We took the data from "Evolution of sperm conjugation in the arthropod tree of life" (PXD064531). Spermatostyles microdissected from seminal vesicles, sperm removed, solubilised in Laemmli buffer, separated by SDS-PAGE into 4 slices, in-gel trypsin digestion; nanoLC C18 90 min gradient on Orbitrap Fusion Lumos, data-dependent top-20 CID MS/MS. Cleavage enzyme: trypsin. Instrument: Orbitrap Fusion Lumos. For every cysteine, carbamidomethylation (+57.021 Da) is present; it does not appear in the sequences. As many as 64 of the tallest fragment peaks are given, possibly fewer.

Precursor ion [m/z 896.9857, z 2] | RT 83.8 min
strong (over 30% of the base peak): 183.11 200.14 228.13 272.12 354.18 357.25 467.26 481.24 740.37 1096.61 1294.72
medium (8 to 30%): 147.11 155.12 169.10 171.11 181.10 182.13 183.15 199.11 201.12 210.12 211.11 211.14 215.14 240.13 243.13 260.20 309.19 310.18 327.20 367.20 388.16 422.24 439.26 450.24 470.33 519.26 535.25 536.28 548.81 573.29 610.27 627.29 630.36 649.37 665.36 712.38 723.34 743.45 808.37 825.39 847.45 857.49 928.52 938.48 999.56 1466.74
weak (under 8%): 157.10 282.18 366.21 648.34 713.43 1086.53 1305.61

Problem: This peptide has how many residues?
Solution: It contains 17 residues.

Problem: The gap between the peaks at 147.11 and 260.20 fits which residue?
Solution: The gap equals 113.09 and corresponds to leucine or isoleucine (L/I), which has a residue mass of 113.08.

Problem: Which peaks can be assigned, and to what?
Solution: y1 147.11, y2 260.20, y3 357.25, y4 470.33, y5 630.36, y6 743.45, y7 857.49, y8 928.52, y9 999.56, y10 1096.61, y10++ 548.81, y12 1294.72, y14 1466.74, b2 228.13, b3 327.20, b2-H2O 210.12, b2-NH3 211.11, b3-H2O 309.19, b3-NH3 310.18, b4-H2O 366.21, b4-NH3 367.20, b5-H2O 481.24, b13-H2O 1305.61, a2 200.14, int(VG) 157.10, int(PA) 169.10, int(PT-CO) 171.11, int(PT-H2O) 181.10, int(IP-CO) 183.15, int(PT) 199.11, int(IP) 211.14, int(PAA) 240.13, int(VGD) 272.12, int(PAAN) 354.18, int(NLC) 388.16, int(PAANL) 467.26, int(PAANLC) 627.29

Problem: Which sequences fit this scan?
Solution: QVVGDPTPAANLCIPLK (99%)

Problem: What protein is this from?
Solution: Choline/carnitine acyltransferase domain-containing protein (g.22024, A0A1B6FW29, Cuerna arida), residues 367 to 383 (shared; other genes: 3).

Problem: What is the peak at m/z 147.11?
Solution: Assignment for m/z 147.11: y1, i.e. the last residue (K), charge 1+.

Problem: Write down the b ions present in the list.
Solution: b2 and b3.

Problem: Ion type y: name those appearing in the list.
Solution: y1, y2, y3, y4, y5, y6, y7, y8, y9, y10, y12 and y14.